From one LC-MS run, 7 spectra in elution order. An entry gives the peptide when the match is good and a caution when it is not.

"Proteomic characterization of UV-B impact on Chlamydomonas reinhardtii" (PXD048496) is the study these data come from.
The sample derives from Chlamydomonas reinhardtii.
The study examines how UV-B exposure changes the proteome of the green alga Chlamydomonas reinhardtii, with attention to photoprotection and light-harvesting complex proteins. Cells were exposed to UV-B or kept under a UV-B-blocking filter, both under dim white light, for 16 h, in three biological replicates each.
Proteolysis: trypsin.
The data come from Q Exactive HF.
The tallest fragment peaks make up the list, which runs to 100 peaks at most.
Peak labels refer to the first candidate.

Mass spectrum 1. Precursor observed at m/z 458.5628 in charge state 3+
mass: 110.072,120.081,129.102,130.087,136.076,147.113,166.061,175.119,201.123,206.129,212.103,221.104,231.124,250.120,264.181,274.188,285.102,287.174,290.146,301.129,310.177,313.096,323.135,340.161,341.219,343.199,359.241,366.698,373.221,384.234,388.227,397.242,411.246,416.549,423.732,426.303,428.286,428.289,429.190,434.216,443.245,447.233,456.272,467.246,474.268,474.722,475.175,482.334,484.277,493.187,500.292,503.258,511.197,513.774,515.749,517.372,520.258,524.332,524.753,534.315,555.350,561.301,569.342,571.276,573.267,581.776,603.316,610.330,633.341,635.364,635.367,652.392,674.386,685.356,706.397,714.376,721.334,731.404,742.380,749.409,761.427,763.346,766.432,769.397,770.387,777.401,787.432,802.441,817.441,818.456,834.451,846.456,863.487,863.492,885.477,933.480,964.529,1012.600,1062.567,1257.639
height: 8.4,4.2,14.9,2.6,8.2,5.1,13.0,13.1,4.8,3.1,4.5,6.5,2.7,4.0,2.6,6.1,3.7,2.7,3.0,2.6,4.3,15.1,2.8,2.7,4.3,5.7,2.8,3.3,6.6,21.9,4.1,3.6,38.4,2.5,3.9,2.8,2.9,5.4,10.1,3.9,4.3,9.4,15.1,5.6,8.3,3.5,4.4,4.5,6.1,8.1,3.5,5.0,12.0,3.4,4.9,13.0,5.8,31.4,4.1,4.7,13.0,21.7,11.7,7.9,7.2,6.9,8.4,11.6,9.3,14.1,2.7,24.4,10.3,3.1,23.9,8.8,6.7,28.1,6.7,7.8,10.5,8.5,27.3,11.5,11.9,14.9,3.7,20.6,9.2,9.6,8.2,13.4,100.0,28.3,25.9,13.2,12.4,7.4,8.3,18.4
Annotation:
- 863.487: y7
- 411.246: y3
- 524.332: y4
- 766.432: y6
- 652.392: y5
- 313.096: b2
- 635.364: y5-NH3
- 846.456: y7-NH3
- 175.119: y1
- 166.061: b1
- 964.529: y8
- 511.197: b4
- 110.072: H immonium
- 493.187: b4-H2O
- 749.409: y6-NH3
- 274.188: y2
- 423.732: y7-NH3^2
- 285.102: a2
- 206.129: y3^2
- 340.161: internal PNQ
Sequence: [+27.9949]-HM[+15.9949]PTPNQLHVR
Confidence: 90%
Chemical formula: C58H92N20O17S
Precursor mass error: -0.3 ppm
From protein: Malate synthase (MS1, Q6X898)
Measured neutral mass: 1372.667 Da

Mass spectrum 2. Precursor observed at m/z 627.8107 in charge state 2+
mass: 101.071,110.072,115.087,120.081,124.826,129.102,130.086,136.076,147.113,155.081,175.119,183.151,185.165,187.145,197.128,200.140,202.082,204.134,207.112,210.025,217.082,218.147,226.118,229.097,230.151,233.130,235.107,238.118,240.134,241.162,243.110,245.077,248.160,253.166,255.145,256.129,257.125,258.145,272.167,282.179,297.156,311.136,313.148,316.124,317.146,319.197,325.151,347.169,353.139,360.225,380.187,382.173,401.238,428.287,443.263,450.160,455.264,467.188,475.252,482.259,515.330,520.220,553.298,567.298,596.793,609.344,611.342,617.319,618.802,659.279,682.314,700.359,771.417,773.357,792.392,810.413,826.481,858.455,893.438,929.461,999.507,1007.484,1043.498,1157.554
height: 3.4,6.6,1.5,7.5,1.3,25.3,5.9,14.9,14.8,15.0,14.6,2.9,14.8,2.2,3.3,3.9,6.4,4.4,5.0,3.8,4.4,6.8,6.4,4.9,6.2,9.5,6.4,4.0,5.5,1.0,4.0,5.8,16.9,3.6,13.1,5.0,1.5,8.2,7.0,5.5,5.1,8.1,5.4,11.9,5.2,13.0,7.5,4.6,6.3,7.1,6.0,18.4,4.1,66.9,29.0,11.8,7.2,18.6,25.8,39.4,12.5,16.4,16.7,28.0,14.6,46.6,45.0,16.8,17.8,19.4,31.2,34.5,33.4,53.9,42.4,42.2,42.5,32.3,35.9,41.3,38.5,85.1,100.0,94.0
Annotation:
- 1157.554: y11
- 773.357: b8
- 482.259: y4
- 700.359: y6
- 129.102: y1-H2O
- 467.188: b5-NH3
- 382.173: internal FAY
- 618.802: p-H2O^2
- 248.160: y2
- 553.298: y5
- 155.081: b2
- 136.076: Y immonium
- 147.113: y1
- 319.197: y3
- 120.081: F immonium
- 230.151: y2-H2O
- 130.086: y1-NH3
- 256.129: b3
- 238.118: b3-H2O
Sequence: PGTNNAFAYATK
Confidence: 99%
Chemical formula: C56H83N15O18
Precursor mass error: +2.2 ppm
From protein: Chlorophyll a-b binding protein, chloroplastic (LhcII-4, Q93VE0)
Measured neutral mass: 1253.607 Da

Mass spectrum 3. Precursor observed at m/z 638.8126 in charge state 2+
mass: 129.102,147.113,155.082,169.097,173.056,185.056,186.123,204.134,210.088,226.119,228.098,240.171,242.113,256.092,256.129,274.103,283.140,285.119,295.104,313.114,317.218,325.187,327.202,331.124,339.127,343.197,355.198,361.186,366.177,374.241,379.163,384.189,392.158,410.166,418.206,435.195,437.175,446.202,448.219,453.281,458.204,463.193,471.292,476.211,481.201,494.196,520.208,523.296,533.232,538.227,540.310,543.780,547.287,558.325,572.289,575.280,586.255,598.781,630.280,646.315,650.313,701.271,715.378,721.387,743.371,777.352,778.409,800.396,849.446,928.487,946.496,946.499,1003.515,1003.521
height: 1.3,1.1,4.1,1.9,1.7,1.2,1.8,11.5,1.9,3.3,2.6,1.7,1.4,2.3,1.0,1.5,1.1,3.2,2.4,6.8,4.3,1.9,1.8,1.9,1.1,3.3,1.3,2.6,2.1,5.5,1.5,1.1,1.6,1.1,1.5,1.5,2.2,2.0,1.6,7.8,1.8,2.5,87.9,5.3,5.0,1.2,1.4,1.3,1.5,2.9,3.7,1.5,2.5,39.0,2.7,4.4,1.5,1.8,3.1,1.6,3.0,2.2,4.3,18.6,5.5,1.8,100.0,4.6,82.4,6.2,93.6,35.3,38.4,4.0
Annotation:
- 778.409: y8
- 471.292: y5
- 849.446: y9
- 558.325: y6
- 946.499: y10
- 721.387: y7
- 204.134: y2
- 313.114: b4-H2O
- 928.487: y10-H2O
- 374.241: y4
- 476.211: internal PAGYS
- 481.201: b6-H2O
- 317.218: y3
- 155.082: internal GP
- 1003.521: y11
- 540.310: y6-H2O
- 226.119: internal GPA
- 538.227: b7-H2O
- 572.289: y13-H2O^2
- 256.092: b3-H2O
- 169.097: internal PA
- 325.187: internal PGIG
- 331.124: b4
- 186.123: y2-H2O
- 173.056: b2
- 274.103: b3
- 543.780: y12-H2O^2
- 379.163: internal AGYS
- 242.113: internal SPG
- 129.102: y1-H2O
- 355.198: internal SPGI
- 410.166: b5-H2O
- 147.113: y1
- 283.140: internal GPAG
- 256.129: internal TGP
Sequence: N[+0.9840]GTGPAGYSPGIGK
Confidence: 99%
Chemical formula: C55H85N15O20
Precursor mass error: +0.9 ppm
From protein: Chlorophyll a-b binding protein, chloroplastic (lhcb5, Q9FEK6)
Measured neutral mass: 1275.611 Da

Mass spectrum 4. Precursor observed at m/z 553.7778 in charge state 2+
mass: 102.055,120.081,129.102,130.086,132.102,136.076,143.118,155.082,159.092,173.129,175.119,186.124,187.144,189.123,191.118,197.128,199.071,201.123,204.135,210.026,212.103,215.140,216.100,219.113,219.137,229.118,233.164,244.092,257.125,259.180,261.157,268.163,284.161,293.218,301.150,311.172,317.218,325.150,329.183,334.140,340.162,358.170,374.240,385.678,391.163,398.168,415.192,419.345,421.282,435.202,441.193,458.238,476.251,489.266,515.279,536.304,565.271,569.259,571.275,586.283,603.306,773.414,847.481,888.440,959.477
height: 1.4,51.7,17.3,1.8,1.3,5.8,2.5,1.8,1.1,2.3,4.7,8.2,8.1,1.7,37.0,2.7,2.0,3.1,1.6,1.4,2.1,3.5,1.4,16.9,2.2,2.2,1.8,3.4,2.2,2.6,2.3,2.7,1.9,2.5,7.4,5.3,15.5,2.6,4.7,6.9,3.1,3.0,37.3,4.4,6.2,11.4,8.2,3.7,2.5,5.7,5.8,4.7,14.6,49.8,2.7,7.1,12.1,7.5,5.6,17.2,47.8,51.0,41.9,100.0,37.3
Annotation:
- 888.440: y9
- 120.081: F immonium
- 773.414: y8
- 489.266: y5
- 603.306: y6
- 959.477: y10
- 374.240: y4
- 191.118: a2
- 586.283: y6-NH3
- 219.113: b2
- 317.218: y3
- 415.192: internal NN[+0.9840]GK
- 186.124: internal GK
- 301.150: internal N[+0.9840]GK
- 334.140: b3
- 391.163: b4
- 244.092: internal ADG
- 358.170: internal N[+0.9840]GKG
- 189.123: y2
- 132.102: y1
Sequence: FADGLNN[+0.9840]GKGL
Confidence: 99%
Chemical formula: C48H75N13O17
Precursor mass error: +0.6 ppm
From protein: Chlorophyll a-b binding protein CP29 (Lhcb4, Q93WD2)
Measured neutral mass: 1105.541 Da

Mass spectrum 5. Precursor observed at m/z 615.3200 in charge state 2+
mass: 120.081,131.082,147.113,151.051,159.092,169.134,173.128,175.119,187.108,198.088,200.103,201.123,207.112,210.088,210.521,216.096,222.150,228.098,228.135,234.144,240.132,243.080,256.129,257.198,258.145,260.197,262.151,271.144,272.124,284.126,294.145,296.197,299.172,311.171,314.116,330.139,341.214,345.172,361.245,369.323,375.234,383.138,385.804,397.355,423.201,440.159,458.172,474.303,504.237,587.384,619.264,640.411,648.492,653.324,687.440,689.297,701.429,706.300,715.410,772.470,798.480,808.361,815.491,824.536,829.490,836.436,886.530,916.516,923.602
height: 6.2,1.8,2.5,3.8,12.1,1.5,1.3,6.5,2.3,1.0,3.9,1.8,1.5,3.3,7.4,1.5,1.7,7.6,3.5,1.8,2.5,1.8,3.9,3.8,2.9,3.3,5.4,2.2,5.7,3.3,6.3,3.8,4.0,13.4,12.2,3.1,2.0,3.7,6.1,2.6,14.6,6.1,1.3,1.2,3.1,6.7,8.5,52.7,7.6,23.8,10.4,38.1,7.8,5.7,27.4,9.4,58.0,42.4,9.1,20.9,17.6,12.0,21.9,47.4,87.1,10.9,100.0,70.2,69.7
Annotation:
- 829.490: y8
- 916.516: y9
- 701.429: y6
- 474.303: y4
- 587.384: y5
- 772.470: y7
- 375.234: y3
- 314.116: b3
- 458.172: b5
- 440.159: b5-H2O
- 175.119: y1
- 383.138: b4-H2O
- 262.151: y2
- 299.172: internal ANI
- 330.139: internal SGAN
- 258.145: internal VAS
- 240.132: internal VAS-H2O
- 243.080: b2
- 216.096: internal ASG
- 198.088: internal ASG-H2O
Sequence: C[+39.9949]VASGANIVLSR
Confidence: 75%
Measured neutral mass: 1228.625 Da

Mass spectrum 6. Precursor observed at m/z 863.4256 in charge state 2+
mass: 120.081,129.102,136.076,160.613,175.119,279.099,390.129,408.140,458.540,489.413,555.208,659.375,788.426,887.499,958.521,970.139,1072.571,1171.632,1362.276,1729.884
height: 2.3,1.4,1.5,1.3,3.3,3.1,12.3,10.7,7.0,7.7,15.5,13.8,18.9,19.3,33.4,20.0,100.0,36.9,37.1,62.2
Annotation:
- 1072.571: y10
- 1171.632: y11
- 958.521: y9
- 887.499: y8
- 788.426: y7
- 555.208: b4
- 659.375: y6
- 390.129: b3-H2O
- 408.140: b3
- 175.119: y1
- 279.099: b2
- 120.081: F immonium
- 136.076: Y immonium
Sequence: [+27.9949]-YSEFVNAVEAGKVER
Confidence: 80%
Measured neutral mass: 1724.837 Da

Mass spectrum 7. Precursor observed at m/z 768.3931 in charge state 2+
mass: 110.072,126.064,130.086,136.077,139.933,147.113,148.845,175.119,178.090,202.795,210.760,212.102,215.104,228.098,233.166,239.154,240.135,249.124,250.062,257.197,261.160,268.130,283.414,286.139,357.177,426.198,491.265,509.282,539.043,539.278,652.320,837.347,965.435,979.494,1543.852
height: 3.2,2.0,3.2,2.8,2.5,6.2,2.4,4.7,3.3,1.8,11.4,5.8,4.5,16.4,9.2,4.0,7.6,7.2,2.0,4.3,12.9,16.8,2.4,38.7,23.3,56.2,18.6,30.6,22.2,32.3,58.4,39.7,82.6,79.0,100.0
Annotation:
- 979.494: y9
- 652.320: y6
- 426.198: b5-H2O
- 286.139: b3
- 539.278: b6-H2O
- 357.177: b4
- 268.130: b3-H2O
- 147.113: y1
- 215.104: b2
- 130.086: y1-NH3
Sequence: [+27.9949]-VSAASLLDVSTTTDK
Confidence: 40%
Measured neutral mass: 1534.772 Da